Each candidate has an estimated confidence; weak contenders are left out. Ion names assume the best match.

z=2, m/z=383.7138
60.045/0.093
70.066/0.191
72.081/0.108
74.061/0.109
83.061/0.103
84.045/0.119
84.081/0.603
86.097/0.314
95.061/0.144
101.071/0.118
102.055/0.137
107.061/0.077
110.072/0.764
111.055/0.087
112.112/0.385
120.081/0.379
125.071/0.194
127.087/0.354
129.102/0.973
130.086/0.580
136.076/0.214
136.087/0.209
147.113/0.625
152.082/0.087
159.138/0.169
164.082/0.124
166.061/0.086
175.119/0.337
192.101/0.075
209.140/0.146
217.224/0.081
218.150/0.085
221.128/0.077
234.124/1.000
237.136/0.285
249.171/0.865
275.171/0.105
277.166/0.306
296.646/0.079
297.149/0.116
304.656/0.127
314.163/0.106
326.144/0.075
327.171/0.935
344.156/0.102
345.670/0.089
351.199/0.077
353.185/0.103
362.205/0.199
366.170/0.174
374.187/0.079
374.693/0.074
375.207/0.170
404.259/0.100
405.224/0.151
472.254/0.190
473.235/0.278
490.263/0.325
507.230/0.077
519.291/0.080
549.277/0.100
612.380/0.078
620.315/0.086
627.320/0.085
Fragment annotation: 60.045 is imm(S) | 84.045 is imm(Q-NH3) | 84.081 is imm(K-NH3) | 86.097 is imm(L/I) | 101.071 is imm(Q) | 110.072 is imm(H) | 112.112 is a1 | 129.102 is y1-H2O | 130.086 is y1-NH3 | 147.113 is y1 | 218.150 is y2 | 249.171 is a2 | 275.171 is y3 | 277.166 is b2 | 314.163 is y6++ | 344.156 is int QSGA | 362.205 is y4 | 405.224 is b3 | 472.254 is y5-H2O | 473.235 is y5-NH3 | 490.263 is y5 | 549.277 is b5 | 620.315 is b6 | 627.320 is y6
Proposed peptide: [Delta:H(2)C(2)]-IHQSGAK
Certainty: fairly high, 85%
Alternative assignments: none of these (very low, 15%)
Theoretical neutral mass: 765.4133 Da
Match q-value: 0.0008
Species: Mus musculus
Residues the ladder does not order: none

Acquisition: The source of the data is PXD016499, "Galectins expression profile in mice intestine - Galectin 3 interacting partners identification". The origin of the sample is Mus musculus. The sample: strain: C57BL/6; material: jejunum enterocytes. Digestion enzyme: trypsin. Fragmentation mode: HCD.